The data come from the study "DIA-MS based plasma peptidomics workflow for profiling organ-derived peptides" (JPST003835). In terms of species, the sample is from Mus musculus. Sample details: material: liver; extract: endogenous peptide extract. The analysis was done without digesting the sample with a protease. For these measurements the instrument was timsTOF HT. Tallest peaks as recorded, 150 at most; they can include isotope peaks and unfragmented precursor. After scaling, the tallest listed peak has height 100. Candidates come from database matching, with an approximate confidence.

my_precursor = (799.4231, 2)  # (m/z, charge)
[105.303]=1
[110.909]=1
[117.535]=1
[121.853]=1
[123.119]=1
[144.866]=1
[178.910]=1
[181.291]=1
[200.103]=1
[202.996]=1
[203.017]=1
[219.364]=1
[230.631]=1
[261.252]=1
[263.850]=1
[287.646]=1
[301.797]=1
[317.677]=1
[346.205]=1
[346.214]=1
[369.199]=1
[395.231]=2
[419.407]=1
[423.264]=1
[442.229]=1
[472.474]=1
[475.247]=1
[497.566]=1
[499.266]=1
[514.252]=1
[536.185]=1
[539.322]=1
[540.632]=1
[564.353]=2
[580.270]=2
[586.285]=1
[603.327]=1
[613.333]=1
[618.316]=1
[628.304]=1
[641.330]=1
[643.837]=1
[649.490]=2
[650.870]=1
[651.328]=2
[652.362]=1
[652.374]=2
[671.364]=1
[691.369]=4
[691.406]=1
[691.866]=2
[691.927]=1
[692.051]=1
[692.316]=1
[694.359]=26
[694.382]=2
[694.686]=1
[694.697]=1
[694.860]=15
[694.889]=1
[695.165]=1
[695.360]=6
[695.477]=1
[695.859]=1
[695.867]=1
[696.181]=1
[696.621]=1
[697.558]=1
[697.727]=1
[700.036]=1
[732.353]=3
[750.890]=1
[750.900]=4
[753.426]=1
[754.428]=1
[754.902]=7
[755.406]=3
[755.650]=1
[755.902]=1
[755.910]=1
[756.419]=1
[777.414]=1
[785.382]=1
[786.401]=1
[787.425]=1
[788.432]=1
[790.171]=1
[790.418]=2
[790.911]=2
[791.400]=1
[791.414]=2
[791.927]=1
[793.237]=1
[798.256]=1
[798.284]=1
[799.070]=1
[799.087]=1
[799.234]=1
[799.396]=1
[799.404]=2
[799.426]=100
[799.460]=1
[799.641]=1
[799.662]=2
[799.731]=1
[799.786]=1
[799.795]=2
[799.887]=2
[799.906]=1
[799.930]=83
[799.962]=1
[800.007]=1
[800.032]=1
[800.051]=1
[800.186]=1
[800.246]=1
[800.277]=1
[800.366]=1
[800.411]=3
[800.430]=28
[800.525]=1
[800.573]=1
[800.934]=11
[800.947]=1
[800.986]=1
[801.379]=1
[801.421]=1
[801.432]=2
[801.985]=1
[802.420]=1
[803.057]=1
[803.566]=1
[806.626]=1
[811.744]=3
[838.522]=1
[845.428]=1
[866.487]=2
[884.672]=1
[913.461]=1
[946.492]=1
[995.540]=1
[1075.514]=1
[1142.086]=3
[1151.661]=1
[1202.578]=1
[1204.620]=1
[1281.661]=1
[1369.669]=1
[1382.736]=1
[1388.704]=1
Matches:
1) PLPSKETIEQEKQA 0.99
Molecular formula: C69H116N18O25
Calculated monoisotopic mass: 1596.8359 Da
Share of listed intensity explained: 40%
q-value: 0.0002
Protein: Thymosin beta-4 (Tmsb4x, P20065)
Residues: 34-47
Taxon: Mus musculus
Order not shown by the fragments: P3-S4, K12-Q13
Annotation: 200.103: y(2)-18; 346.205: y(3); 395.231: b(4); 442.229: int(PSKE); 475.247: y(4); 586.285: y(5)-17; 618.316: b(11)-17^2+; 652.362: b(6); 694.359: y(12)^2+; 732.353: y(6); 750.900: y(13)^2+; 753.426: b(7); 754.902: b(13)^2+; 755.406: b(13)^2+ M+1; 755.902: b(13)^2+ M+2; 755.910: b(13)^2+ M+2; 790.418: precursor-18^2+; 790.911: precursor-17^2+; 791.414: precursor-17^2+ M+1; 799.426: precursor^2+; 845.428: y(7); 866.487: b(8); 946.492: y(8); 995.540: b(9); 1075.514: y(9); 1369.669: y(12)-18